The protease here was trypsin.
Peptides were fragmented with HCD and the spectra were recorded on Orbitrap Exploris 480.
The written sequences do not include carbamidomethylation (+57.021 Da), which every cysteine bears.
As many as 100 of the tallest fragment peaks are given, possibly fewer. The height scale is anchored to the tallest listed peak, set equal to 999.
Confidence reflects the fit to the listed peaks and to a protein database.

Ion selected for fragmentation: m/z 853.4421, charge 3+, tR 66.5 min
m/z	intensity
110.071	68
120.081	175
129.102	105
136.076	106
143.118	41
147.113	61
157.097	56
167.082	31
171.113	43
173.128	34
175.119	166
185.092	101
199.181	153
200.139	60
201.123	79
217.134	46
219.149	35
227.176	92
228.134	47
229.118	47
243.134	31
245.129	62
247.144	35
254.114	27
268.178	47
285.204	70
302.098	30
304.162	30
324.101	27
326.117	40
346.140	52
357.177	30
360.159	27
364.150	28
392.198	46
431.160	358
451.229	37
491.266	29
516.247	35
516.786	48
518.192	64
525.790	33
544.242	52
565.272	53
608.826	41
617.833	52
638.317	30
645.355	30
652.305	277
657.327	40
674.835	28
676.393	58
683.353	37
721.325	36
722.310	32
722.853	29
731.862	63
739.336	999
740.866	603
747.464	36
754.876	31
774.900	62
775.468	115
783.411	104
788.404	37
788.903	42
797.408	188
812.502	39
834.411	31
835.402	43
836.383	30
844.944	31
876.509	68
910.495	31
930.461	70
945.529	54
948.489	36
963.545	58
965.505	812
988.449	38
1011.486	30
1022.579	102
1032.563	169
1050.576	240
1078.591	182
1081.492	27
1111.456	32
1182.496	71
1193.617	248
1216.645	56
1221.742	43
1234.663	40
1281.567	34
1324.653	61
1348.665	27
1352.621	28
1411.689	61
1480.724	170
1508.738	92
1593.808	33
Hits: {"KRPFFVTSSPSMDILISSNFER": "high, 99%"}
PTMs: none
Error: +1.8 ppm
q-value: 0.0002
Measured neutral mass: 2557.304 Da
Residues whose order the peaks leave open: K1-R2, P3-F5
Fragment assignments:
739.336	y6
965.505	y8
740.866	b13^2
431.160	int PSMD
652.305	y5
1193.617	y10
1050.576	b9
797.408	b14^2
1078.591	y9
120.081	immonium F
1480.724	b13
1032.563	b9-H2O
175.119	y1
199.181	int IL-CO
775.468	b6
1022.579	a9
185.092	int SP
1508.738	y13
227.176	int IL
201.123	int VT
285.204	b2
876.509	b7
731.862	b13-H2O^2
245.129	int PF
1411.689	y12
1324.653	y11
963.545	b8
676.393	b5
1216.645	b11-H2O
157.097	int SP-CO
945.529	b8-H2O
565.272	y4
544.242	int PSMDI
617.833	b11^2
516.786	b9-H2O^2
268.178	b2-NH3
229.118	int DI
217.134	int PF-CO
392.198	int PFF
835.402	y7-NH3
788.903	b14-H2O^2 13C
608.826	b11-H2O^2
1234.663	b11
657.327	int PSMDIL
683.353	b12^2
451.229	y3
788.404	b14-H2O^2
747.464	a6
721.325	y6-H2O
247.144	int FV
219.149	int FV-CO
173.128	int VT-CO
1593.808	b14
525.790	b9^2
722.310	y6-NH3
754.876	y13^2
834.411	y7-H2O
167.082	int SP-H2O
844.944	b15-H2O^2
910.495	b16^2
304.162	y2
491.266	int PFFV
674.835	b12-NH3^2
1348.665	b12-NH3
360.159	int MDI